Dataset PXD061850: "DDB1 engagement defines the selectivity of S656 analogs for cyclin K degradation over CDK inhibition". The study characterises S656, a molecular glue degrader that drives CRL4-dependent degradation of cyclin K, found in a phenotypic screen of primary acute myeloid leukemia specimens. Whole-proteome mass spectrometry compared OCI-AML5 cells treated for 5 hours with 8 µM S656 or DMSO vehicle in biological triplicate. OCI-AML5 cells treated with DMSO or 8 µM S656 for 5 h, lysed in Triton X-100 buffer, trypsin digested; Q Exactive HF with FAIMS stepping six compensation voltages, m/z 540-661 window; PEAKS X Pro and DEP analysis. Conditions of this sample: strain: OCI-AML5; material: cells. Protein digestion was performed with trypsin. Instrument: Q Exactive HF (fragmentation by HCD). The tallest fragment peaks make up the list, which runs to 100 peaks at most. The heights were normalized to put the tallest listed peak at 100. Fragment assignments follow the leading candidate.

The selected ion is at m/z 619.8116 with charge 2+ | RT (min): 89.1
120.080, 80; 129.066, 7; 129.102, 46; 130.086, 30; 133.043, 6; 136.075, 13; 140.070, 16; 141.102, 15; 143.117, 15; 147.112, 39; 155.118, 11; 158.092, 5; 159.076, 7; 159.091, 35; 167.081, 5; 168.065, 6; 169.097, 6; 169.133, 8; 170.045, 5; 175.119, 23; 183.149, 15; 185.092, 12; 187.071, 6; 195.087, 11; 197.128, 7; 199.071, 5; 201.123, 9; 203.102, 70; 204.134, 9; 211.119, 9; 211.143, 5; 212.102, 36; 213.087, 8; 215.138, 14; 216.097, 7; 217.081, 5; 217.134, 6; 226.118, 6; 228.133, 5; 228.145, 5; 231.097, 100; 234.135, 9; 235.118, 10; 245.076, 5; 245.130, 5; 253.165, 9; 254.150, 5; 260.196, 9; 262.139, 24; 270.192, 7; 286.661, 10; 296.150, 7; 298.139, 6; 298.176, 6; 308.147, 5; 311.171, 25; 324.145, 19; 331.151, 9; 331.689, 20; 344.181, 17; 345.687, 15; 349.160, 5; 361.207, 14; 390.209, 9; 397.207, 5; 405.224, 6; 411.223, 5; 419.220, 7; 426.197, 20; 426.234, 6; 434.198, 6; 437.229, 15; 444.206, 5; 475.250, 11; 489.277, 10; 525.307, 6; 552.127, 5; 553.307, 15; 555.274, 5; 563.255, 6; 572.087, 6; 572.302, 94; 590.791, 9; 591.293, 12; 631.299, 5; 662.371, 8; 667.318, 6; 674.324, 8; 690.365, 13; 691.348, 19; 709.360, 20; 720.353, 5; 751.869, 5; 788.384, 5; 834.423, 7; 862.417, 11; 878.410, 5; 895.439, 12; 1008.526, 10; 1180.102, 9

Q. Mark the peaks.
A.
- y_1, 147.112
- y_2, 262.139
- y_3, 361.207
- y_4, 475.250
- y_5, 572.302
- y_6, 709.360
- y_7, 895.439
- y_8, 1008.526
- b_2, 231.097
- b_3, 344.181
- b_5, 667.318
- b_7, 878.410
- y_1-H2O, 129.102
- y_1-NH3, 130.086
- y_5-NH3, 555.274
- y_6-H2O, 691.348
- b_2-H2O, 213.087
- a_2, 203.102
- PNV internal, 311.171
- HPN internal, 349.160
- PNVD internal, 426.197
- IWH internal, 437.229
- imm(W), 159.091

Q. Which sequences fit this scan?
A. TEIWHPNVDK, 0.99

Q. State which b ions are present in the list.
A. b2, b3, b5 and b7.